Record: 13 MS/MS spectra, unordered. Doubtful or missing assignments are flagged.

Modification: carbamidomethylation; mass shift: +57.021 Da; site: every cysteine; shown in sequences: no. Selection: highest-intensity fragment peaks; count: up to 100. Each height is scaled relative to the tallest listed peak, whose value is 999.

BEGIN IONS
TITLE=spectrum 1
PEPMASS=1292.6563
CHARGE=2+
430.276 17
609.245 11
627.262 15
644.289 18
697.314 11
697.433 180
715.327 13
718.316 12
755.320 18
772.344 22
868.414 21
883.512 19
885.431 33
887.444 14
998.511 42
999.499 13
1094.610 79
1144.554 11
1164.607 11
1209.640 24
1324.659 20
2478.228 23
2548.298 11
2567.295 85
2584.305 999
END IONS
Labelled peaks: y4 = 430.276 | y7 = 697.433 | y8 = 883.512 | y10 = 1094.610 | y11 = 1209.640 | y12 = 1324.659 | b6 = 644.289 | b7 = 715.327 | b8 = 772.344 | b9 = 885.431 | b10 = 998.511 | b6-NH3 = 627.262 | b7-H2O = 697.314 | b8-NH3 = 755.320 | b11-NH3 = 1144.554 | parent = 2584.305
Peptide candidates:
1. QEVEGTAGLLYVDDPNWPGIGVVR (90%)
Modifications: none
Share of listed intensity explained: 88%
From protein: Pyridoxal-dependent decarboxylase domain-containing protein 1 (Pdxdc1, Q99K01)
Neutral mass: 2583.298 Da
Order not fixed by the main ion series: Q1-T6, Y11-V12, P15-N16, P18-I20, G21-R24

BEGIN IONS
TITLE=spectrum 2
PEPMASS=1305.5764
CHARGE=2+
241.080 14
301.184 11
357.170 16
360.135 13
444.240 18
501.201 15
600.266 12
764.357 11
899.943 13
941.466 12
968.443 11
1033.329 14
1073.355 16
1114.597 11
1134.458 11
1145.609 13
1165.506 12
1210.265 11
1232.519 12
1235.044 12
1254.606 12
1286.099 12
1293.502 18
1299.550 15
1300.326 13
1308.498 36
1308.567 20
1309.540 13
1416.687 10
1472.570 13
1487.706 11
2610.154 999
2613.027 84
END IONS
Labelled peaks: b4 = 501.201 | b5 = 600.266 | b12 = 1472.570 | b21++ = 1232.519 | parent = 2610.154
Peptide candidates:
1. SYSYVQFHCNADGYVDSIEDIK (60%)
Neutral mass: 2609.138 Da

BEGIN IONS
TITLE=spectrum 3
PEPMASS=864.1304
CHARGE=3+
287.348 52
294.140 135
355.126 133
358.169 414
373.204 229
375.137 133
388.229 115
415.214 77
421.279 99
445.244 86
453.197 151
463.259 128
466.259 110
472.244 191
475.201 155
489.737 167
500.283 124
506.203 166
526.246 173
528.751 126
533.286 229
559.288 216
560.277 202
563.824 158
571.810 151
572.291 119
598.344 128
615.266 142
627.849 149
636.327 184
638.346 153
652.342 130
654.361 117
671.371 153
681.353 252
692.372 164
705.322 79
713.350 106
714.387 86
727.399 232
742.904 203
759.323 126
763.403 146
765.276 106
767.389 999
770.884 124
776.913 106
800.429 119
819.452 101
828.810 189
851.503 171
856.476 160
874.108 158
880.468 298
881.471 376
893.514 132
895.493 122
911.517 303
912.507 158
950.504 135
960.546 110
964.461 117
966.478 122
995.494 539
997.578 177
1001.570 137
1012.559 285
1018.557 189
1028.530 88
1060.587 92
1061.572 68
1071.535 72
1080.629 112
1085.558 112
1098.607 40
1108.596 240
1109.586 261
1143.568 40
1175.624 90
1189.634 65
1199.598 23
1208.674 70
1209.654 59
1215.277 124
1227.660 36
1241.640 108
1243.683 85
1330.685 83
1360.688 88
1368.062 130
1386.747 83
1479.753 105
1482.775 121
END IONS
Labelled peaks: y4 = 533.286 | y6 = 767.389 | y7 = 880.468 | y8 = 995.494 | y9 = 1108.596 | b6 = 727.399 | b8 = 911.517 | b9 = 1012.559 | b11++ = 627.849 | b12++ = 692.372 | b16++ = 912.507 | y8-NH3++ = 489.737 | y10-H2O = 1189.634 | b8-H2O = 893.514 | b20-NH3++ = 1143.568
Peptide candidates:
1. KIENLEALTELEVLDISFNMLR (90%)
Modifications: none
Share of listed intensity explained: 28%
From protein: Protein phosphatase 1 regulatory subunit 7 (Ppp1r7, Q3UM45)
Neutral mass: 2589.369 Da
Order not fixed by the main ion series: K1-E6, A7-L8, E10-L11, S17-F18, N19-R22

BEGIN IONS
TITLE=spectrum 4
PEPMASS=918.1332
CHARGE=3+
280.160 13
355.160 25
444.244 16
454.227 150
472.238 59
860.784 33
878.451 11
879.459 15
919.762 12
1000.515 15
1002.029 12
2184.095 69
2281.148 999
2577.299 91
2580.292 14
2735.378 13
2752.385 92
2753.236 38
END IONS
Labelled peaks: y17++ = 878.451 | y19++ = 1000.515 | y21 = 2184.095 | y22 = 2281.148 | b5 = 472.238 | b4-H2O = 355.160 | b5-H2O = 454.227 | a5 = 444.244 | parent = 2752.385
Peptide candidates:
1. SSPTVPPSPFPAPSKPSATSATQELDR (60%)
Neutral mass: 2751.378 Da

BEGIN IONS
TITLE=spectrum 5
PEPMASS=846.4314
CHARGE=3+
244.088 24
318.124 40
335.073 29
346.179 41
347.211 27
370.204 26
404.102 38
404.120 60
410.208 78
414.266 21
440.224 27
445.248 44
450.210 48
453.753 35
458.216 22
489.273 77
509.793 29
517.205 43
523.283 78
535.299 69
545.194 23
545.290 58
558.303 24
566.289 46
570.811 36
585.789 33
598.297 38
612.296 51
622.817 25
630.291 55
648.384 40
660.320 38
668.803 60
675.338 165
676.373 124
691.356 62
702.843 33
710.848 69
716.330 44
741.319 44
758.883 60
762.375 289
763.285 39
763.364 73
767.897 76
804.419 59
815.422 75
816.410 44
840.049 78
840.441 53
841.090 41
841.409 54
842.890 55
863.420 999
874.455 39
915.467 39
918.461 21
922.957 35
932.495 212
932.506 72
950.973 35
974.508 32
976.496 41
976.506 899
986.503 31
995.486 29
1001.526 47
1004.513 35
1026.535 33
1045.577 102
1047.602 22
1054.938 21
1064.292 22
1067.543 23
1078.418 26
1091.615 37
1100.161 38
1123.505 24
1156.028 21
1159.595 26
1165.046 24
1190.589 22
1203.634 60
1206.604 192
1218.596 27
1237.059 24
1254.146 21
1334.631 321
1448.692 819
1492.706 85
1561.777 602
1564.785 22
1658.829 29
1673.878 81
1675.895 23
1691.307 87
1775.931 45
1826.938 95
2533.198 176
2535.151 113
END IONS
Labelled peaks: y4 = 489.273 | y6 = 675.338 | y7 = 762.375 | y8 = 863.420 | y9 = 976.506 | y10++ = 545.290 | y11 = 1203.634 | y13 = 1492.706 | b6 = 676.373 | b8 = 932.495 | b9 = 1045.577 | b9++ = 523.283 | b11 = 1334.631 | b12 = 1448.692 | b13 = 1561.777 | b15 = 1775.931 | b8-NH3 = 915.467 | b12-NH3++ = 716.330 | b16-H2O++ = 922.957 | a6 = 648.384 | parent-H2O+++ = 840.441 | int. CEN = 404.120 | int. PQSH = 450.210 | int. ICEN = 517.205
Peptide candidates:
1. IPQSHIQQICENILTSGENLSR (90%)
Modifications: only the fixed ones
Share of listed intensity explained: 61%
From protein: Glutathione S-transferase LANCL1 (Lancl1, O89112)
Neutral mass: 2536.272 Da
Order not fixed by the main ion series: I1-I6, C10-E11, G17-E18, N19-R22

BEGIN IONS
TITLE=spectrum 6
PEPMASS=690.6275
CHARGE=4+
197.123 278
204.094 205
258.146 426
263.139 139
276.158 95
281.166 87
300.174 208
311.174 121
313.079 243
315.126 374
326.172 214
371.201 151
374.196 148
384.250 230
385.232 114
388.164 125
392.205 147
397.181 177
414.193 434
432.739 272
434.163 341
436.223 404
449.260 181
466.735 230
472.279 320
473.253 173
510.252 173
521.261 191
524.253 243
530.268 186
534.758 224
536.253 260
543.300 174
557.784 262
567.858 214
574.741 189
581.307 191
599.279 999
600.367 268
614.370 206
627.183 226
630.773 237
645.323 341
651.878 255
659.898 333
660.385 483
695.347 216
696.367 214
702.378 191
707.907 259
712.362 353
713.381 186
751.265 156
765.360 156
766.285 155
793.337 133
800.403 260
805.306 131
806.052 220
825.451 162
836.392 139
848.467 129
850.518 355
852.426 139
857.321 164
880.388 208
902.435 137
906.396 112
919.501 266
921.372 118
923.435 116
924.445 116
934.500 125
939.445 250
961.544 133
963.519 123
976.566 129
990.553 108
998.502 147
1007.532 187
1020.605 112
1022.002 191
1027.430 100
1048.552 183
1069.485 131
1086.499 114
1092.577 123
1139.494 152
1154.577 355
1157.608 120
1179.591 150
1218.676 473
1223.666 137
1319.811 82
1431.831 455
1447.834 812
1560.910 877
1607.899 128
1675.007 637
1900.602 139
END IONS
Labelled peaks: y2 = 276.158 | y4 = 472.279 | y5 = 600.367 | y7 = 850.518 | y9 = 1020.605 | y12++ = 659.898 | y13 = 1447.834 | y14 = 1560.910 | b4 = 414.193 | b6 = 599.279 | b7 = 712.362 | b11 = 1086.499 | y2-H2O = 258.146 | b5-H2O = 524.253 | b7-NH3 = 695.347 | b9-H2O = 852.426 | b10-H2O = 939.445 | b11-NH3 = 1069.485 | int. PVE = 326.172
Peptide candidates:
1. SPQTQGIASSELIEGQLLGHIKPVEK (90%)
Modifications: none
Share of listed intensity explained: 29%
From protein: SPATA31 subfamily H member 1 (Spata31h1, A0A1W2P6U8)
Neutral mass: 2758.481 Da
Order not fixed by the main ion series: S1-T4, Q5-G6, A8-E11, G15-L17, L18-G19, H20-I21, P23-V24, E25-K26

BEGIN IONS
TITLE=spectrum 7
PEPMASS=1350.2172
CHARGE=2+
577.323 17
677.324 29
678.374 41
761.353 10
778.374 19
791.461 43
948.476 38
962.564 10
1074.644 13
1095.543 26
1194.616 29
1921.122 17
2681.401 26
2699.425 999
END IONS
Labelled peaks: y5 = 577.323 | y6 = 678.374 | y7 = 791.461 | y10 = 1074.644 | b7 = 677.324 | b8 = 778.374 | b10 = 948.476 | b11 = 1095.543 | b12 = 1194.616 | b8-NH3 = 761.353 | parent = 2699.425
Peptide candidates:
1. SAAGYNLTGLFVGSEGTLGIITSTTLR (90%)
Modifications: none
Share of listed intensity explained: 96%
From protein: Probable D-lactate dehydrogenase, mitochondrial (Ldhd, Q7TNG8)
Neutral mass: 2698.420 Da
Order not fixed by the main ion series: S1-L7, G9-L10, G13-T17, L18-I20, S23-R27

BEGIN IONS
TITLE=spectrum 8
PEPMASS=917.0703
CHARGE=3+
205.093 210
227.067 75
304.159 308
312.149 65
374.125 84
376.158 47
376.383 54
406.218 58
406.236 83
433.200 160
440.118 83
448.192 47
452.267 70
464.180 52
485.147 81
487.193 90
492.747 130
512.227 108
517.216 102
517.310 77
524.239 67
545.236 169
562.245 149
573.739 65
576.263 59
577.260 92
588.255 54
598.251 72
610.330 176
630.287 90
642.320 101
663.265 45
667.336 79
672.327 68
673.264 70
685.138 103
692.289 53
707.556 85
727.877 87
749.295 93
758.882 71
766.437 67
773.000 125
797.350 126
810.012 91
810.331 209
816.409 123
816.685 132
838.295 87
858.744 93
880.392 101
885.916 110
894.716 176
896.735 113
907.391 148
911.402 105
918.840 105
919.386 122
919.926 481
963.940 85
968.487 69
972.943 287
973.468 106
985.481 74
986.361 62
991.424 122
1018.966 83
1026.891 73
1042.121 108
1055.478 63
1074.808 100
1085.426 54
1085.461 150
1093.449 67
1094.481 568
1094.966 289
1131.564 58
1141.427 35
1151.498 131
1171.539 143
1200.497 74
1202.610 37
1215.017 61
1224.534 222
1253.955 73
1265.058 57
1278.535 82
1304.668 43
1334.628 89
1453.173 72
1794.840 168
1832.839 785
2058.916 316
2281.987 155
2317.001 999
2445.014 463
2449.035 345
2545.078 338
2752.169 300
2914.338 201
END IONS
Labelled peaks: y5 = 610.330 | y6 = 766.437 | y8++ = 492.747 | y9 = 1131.564 | y10 = 1202.610 | y11++ = 667.336 | y18 = 2058.916 | y19++ = 1094.481 | y20 = 2317.001 | y22 = 2545.078 | b4 = 433.200 | b5 = 562.245 | y17-NH3++ = 963.940 | y19-H2O++ = 1085.461 | y21-NH3++ = 1215.017 | parent-NH3+++ = 911.402
Peptide candidates:
1. GFVEEEDGEGETHMAFSMRPHQTK (90%)
Modifications: none
Share of listed intensity explained: 25%
From protein: Synemin (Synm, Q70IV5)
Neutral mass: 2748.189 Da
Order not fixed by the main ion series: G1-F2, V3-E4, D7-H13, S17-M18, P20-K24

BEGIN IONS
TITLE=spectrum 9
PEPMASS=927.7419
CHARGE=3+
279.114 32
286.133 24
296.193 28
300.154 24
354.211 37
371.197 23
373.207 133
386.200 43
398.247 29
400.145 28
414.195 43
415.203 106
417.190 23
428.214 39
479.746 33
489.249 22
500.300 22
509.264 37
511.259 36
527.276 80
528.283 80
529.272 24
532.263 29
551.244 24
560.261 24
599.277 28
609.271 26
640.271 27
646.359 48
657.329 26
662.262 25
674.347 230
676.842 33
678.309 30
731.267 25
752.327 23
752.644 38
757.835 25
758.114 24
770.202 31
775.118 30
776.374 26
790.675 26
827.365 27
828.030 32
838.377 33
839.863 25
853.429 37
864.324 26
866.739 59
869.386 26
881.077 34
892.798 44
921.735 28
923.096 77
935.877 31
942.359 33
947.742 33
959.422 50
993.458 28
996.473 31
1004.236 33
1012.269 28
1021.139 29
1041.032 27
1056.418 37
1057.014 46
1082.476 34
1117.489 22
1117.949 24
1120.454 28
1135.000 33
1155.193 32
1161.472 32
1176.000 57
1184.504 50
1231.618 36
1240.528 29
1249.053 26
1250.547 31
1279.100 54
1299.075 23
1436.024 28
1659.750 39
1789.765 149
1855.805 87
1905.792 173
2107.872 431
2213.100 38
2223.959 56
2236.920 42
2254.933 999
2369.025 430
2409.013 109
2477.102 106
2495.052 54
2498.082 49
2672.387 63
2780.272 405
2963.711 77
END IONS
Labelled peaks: y3 = 373.207 | y9 = 993.458 | y11++ = 609.271 | y15++ = 838.377 | y17 = 1905.792 | y19 = 2107.872 | y20 = 2254.933 | y21++ = 1184.504 | b4 = 414.195 | b5 = 527.276 | b6 = 674.347 | b22 = 2409.013 | y20-H2O = 2236.920 | y21-NH3++ = 1176.000 | b5-H2O = 509.264 | b6-NH3 = 657.329 | a4 = 386.200 | a6 = 646.359 | parent-H2O+++ = 921.735
Peptide candidates:
1. ADVQLFMADDAYSHHSGVDYADPEK (90%)
Modifications: none
Share of listed intensity explained: 41%
Neutral mass: 2780.204 Da
Order not fixed by the main ion series: A1-Q4, M7-A8, A11-H14, H15-S16, G17-D22, P23-K25

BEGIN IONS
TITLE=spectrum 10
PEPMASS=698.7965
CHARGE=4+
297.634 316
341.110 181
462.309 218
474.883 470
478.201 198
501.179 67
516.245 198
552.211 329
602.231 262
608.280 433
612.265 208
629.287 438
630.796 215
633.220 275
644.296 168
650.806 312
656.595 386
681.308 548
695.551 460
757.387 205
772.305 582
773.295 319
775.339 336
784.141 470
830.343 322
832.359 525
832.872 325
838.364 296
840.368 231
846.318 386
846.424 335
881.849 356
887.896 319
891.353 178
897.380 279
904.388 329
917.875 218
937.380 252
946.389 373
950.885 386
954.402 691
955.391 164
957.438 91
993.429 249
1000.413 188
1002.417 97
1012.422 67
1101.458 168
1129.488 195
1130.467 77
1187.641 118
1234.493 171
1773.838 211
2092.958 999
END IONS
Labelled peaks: y10 = 1101.458 | b6 = 644.296 | b13++ = 630.796 | b19++ = 954.402 | y22-NH3++ = 1130.467
Peptide candidates:
1. QENGSKSSSQLGGNTESSESSETCSSK (60%)
Neutral mass: 2791.157 Da

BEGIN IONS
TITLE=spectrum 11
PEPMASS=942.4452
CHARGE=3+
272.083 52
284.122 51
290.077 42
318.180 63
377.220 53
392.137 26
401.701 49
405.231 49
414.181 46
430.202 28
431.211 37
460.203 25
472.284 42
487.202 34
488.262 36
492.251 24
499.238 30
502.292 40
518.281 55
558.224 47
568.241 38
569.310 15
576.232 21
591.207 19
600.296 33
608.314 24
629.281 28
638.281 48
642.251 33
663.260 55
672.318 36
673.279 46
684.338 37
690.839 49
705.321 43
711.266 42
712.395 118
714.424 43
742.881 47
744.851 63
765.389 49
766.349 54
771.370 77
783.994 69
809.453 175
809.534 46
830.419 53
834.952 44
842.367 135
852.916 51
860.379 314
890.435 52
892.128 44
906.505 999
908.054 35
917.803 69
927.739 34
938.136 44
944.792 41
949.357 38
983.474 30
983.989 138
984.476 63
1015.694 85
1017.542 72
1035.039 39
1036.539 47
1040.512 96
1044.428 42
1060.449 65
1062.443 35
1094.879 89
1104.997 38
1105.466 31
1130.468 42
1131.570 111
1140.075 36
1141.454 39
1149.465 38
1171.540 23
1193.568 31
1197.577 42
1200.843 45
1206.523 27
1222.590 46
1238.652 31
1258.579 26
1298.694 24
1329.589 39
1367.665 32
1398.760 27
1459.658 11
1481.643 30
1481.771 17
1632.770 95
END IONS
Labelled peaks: y3 = 318.180 | y7 = 712.395 | y8 = 809.453 | y8++ = 405.231 | y9 = 906.505 | y10++ = 518.281 | y13 = 1367.665 | y13++ = 684.338 | y18++ = 983.474 | b8 = 860.379 | y10-H2O = 1017.542 | b6-H2O = 642.251 | b8-H2O = 842.367
Peptide candidates:
1. GVDWSDSLPECVIATCEPPPPISNGK (90%)
Modifications: only the fixed ones
Share of listed intensity explained: 37%
From protein: Zona pellucida sperm-binding protein 3 receptor (Zp3r, Q60736)
Neutral mass: 2824.314 Da
Order not fixed by the main ion series: G1-L8, P9-I13, A14-C16, P20-S23, N24-K26

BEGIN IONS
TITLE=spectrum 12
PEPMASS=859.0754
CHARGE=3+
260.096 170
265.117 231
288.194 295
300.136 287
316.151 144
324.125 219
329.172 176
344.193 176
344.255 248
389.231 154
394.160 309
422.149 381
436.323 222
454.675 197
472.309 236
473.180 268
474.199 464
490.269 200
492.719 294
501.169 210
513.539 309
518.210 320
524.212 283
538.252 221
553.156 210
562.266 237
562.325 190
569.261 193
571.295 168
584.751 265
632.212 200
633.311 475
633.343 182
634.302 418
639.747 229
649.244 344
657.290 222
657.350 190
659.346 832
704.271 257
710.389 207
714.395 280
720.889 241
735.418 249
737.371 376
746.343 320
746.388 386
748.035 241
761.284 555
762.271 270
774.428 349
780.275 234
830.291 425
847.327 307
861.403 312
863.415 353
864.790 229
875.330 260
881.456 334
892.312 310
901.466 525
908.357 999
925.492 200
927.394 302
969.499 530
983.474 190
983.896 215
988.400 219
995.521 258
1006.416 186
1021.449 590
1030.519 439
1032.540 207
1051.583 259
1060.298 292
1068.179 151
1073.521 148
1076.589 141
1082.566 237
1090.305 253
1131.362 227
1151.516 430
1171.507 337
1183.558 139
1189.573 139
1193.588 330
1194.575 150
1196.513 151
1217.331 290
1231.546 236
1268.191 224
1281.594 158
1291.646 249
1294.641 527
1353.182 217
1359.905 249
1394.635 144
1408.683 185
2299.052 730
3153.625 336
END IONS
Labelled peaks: y5 = 659.346 | y7 = 901.466 | y8 = 1030.519 | y9 = 1193.588 | y10 = 1294.641 | b4 = 518.210 | b6 = 761.284 | b7 = 908.357 | b8 = 1021.449 | b10 = 1281.594 | b4-NH3 = 501.169
Peptide candidates:
1. M[+15.9949]QNQENFLFITYEELQQDLR (90%)
Modifications: oxidation on M1
Share of listed intensity explained: 19%
From protein: Sulfotransferase 2B1 (Sult2b1, O35400)
Neutral mass: 2574.204 Da
Order not fixed by the main ion series: M1-Q4, E5-N6, F9-I10, E14-L15, Q16-R20

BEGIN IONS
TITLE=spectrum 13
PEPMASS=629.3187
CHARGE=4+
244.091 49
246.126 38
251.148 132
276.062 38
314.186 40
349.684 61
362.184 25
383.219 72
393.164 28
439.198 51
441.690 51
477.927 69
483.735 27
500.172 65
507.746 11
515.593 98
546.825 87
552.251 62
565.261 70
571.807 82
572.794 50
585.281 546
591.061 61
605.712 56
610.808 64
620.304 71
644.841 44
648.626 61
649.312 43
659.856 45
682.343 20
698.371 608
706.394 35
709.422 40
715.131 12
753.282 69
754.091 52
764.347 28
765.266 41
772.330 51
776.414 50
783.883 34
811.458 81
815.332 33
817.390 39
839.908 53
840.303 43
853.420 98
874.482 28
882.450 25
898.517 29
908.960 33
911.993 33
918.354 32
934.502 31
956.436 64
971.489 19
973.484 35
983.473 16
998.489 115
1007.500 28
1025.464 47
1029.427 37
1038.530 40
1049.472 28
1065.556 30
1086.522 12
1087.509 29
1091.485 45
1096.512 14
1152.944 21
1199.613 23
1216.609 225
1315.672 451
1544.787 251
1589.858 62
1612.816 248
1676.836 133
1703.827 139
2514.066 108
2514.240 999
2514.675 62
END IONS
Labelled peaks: y4 = 585.281 | y5 = 698.371 | y5++ = 349.684 | y6 = 811.458 | y7 = 971.489 | y8 = 1086.522 | y9 = 1199.613 | b2 = 251.148 | b10 = 1216.609 | b11 = 1315.672 | b14 = 1703.827 | b15++ = 908.960 | b3-H2O = 362.184
Peptide candidates:
1. HIEVHRSEDLVLDCLLSWHR (90%)
Modifications: only the fixed ones
Share of listed intensity explained: 33%
From protein: Izumo sperm-egg fusion protein 1 (Izumo1, Q9D9J7)
Neutral mass: 2513.246 Da
Order not fixed by the main ion series: H1-I2, E3-L10, S17-R20

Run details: The sample comes from Mus musculus. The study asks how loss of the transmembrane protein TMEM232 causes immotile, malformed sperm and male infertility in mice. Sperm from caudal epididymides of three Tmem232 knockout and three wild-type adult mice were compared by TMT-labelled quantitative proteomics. Peptides were produced with trypsin as the protease. Acquisition instrument: timsTOF Pro. Where isotope peaks gave a fragment's charge, it was converted to its singly charged m/z.